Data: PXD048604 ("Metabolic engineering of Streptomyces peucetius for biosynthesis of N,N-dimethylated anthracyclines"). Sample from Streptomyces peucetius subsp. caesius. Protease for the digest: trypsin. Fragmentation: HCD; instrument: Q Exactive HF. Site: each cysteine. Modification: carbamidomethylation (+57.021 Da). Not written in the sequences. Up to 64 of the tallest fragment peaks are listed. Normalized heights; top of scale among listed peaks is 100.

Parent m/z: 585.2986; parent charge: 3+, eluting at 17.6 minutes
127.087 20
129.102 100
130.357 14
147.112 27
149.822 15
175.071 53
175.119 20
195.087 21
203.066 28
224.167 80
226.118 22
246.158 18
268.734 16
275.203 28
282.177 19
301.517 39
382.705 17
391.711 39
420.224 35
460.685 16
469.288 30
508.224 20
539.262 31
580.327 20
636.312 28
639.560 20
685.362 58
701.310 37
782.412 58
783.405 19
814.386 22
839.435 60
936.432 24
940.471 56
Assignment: DSSDKPALTGPSEGHKK, 0.99
Mass error: +5.5 ppm | Share of listed intensity explained: 65% | Backbone bonds with an ion: 9 of 16 | Precursor neutral mass: 1752.874 Da | Stretches of unproven order: D1-S2, S3-A7, S12-E13, G14-H15
Peak annotations: 129.102: y1-H2O, 839.435: y8, 782.412: y7, 685.362: y6, 940.471: y9, 175.071: a2, 391.711: y7(2+), 701.310: b7, 420.224: y8(2+), 469.288: y4, 203.066: b2, 275.203: y2, 636.312: PSEGHK internal, 147.112: y1, 814.386: b8, 195.087: GH internal, 580.327: y5-H2O, 382.705: y7-H2O(2+)